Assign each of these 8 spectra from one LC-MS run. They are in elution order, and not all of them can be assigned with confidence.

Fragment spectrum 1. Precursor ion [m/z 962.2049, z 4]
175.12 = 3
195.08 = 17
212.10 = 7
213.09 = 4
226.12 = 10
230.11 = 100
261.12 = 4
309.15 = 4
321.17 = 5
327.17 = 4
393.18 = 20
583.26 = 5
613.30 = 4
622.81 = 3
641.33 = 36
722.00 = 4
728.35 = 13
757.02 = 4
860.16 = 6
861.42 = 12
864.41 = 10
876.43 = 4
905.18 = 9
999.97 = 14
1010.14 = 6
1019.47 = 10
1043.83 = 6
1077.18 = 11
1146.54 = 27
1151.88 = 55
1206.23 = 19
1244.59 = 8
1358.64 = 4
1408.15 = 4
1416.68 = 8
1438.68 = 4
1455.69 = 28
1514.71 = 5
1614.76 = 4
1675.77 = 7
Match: TQYPQTTGTQQRYPSAPQHGYPNGPQTGYPSGPQR (0.90)
Peak annotations: y1 at 175.12 | y6 at 641.33 | y6 2+ at 321.17 | y8 at 861.42 | y12 at 1244.59 | y12 2+ at 622.81 | y13 at 1358.64 | y14 at 1455.69 | y14 2+ at 728.35 | y16 at 1675.77 | y19 2+ at 1019.47 | y30 2+ at 1614.76 | y32 3+ at 1151.88 | y33 3+ at 1206.23 | b2 at 230.11 | b3 at 393.18 | b2-H2O at 212.10 | b2-NH3 at 213.09 | int(PQ) at 226.12 | int(YP) at 261.12 | int(PQT-H2O) at 309.15 | int(PQT) at 327.17 | int(PQHGY) at 583.26

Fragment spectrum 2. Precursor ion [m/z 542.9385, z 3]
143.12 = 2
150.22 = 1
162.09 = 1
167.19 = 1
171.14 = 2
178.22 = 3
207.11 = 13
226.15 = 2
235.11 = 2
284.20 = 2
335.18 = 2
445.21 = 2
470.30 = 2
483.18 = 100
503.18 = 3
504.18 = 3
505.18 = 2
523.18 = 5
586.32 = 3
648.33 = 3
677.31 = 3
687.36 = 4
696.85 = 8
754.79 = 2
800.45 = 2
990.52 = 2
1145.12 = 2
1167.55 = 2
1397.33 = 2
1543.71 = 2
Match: SFPKIEFTDSEAGAK (0.90)
Peak annotations: y7 at 677.31 | y11 at 1167.55 | y12 2+ at 648.33 | y13 2+ at 696.85 | b2 at 235.11 | a2 at 207.11
Looks chimeric with: GLLLTPAEAAK, charge 2, m/z 542.32; its peaks: b3 at 284.20 | y6 at 586.32 | y7 at 687.36 | y8 at 800.45

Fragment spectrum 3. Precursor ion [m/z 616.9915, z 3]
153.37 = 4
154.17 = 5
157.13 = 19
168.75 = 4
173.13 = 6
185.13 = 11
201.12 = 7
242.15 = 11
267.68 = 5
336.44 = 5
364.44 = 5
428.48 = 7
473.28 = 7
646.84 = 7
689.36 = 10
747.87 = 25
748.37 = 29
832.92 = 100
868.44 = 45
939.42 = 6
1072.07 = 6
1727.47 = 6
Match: IAGISDRNGYLESLGQR (0.90)
Peak annotations: y4 at 473.28 | y6 at 689.36 | y11 2+ at 646.84 | y13 2+ at 747.87 | y15 2+ at 832.92 | y16 2+ at 868.44 | b2 at 185.13 | b3 at 242.15 | a2 at 157.13 | int(IS-CO) at 173.13 | int(IS) at 201.12 | y13 2+ isotope at 748.37

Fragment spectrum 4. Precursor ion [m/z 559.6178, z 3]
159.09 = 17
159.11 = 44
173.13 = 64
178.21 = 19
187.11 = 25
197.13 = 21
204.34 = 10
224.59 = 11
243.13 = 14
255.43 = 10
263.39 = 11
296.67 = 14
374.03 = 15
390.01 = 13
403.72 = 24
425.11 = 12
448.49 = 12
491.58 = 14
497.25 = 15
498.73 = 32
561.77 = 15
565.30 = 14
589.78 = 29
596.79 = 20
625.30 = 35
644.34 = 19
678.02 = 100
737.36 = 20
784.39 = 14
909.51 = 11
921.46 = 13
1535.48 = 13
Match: SVQIAGAEHFADIYR (0.90)
Peak annotations: y6 at 784.39 | y7 at 921.46 | y10 2+ at 589.78 | y11 2+ at 625.30 | b2 at 187.11 | y13-NH3 2+ at 737.36 | a2 at 159.11

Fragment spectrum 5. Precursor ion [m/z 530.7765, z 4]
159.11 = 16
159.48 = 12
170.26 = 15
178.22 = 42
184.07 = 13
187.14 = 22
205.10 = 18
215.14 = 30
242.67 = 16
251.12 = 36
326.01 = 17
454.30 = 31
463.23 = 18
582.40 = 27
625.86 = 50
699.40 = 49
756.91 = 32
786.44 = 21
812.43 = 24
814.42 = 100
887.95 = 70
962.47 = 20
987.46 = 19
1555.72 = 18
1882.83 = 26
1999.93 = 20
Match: LTMFDDFGGRVPSDKPPIK (0.90)
Peak annotations: y4 at 454.30 | y5 at 582.40 | y12 2+ at 625.86 | y13 2+ at 699.40 | y14 2+ at 756.91 | y15 2+ at 814.42 | y16 2+ at 887.95 | b2 at 215.14 | a2 at 187.14

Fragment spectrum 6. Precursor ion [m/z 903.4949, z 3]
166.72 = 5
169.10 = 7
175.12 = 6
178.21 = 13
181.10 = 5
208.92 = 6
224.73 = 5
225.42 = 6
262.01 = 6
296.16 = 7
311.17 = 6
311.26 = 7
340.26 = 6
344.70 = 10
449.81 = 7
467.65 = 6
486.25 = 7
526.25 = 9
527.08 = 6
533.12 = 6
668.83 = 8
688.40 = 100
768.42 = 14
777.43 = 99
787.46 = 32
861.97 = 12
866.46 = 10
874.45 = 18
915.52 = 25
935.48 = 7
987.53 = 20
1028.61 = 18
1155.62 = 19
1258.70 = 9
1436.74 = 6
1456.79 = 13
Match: LKEDSTTVLPAPPTTELQVPTTTLR (0.90)
Peak annotations: y1 at 175.12 | y6 at 688.40 | y6 2+ at 344.70 | y7 at 787.46 | y8 at 915.52 | y9 at 1028.61 | y11 at 1258.70 | y13 at 1456.79 | y14 2+ at 777.43 | b4 at 486.25 | b8 at 874.45 | b9 at 987.53 | b11 at 1155.62 | y14-H2O 2+ at 768.42 | int(PA) at 169.10 | int(PPT) at 296.16 | int(PPTTE) at 526.25

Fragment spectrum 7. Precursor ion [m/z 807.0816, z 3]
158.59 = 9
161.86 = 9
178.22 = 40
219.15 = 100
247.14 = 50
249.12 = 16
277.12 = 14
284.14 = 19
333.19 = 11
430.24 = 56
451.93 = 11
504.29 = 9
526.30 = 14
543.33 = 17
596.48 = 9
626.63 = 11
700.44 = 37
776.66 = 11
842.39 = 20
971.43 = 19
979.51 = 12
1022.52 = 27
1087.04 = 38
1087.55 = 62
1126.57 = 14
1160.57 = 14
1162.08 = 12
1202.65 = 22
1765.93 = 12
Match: VFESDTVARPDPSTFQVLPWK (0.90)
Peak annotations: y2 at 333.19 | y3 at 430.24 | y4 at 543.33 | y10 at 1202.65 | y18 2+ at 1022.52 | y19 2+ at 1087.04 | y20 2+ at 1160.57 | b2 at 247.14 | y2-NH3 2+ at 158.59 | y4-NH3 at 526.30 | a2 at 219.15 | int(TF) at 249.12 | int(FE) at 277.12 | int(PW) at 284.14 | y19 2+ isotope at 1087.55

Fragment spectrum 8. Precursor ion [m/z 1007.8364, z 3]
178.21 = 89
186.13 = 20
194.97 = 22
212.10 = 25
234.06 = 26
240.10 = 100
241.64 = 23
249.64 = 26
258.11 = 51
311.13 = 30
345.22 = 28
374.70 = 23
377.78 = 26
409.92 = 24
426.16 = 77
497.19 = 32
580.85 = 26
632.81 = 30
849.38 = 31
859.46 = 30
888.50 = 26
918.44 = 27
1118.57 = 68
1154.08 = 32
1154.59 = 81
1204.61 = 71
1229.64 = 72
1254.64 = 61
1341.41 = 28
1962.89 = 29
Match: EQADAVTAGGQVAESAGHIGELAGQITDAVR (0.60)
Peak annotations: y3 at 345.22 | y8 at 859.46 | y12 at 1229.64 | y23 2+ at 1118.57 | y24 2+ at 1154.08 | y25 2+ at 1204.61 | b2 at 258.11 | b2-H2O at 240.10 | b3-H2O at 311.13 | b4-H2O at 426.16 | b5-H2O at 497.19 | y24 2+ isotope at 1154.59

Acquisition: Source species: Mycolicibacterium smegmatis. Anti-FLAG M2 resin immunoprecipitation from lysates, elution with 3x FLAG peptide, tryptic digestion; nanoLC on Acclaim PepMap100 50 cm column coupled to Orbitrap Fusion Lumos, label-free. enzyme=trypsin. Spectra were recorded on Orbitrap Fusion Lumos using HCD fragmentation.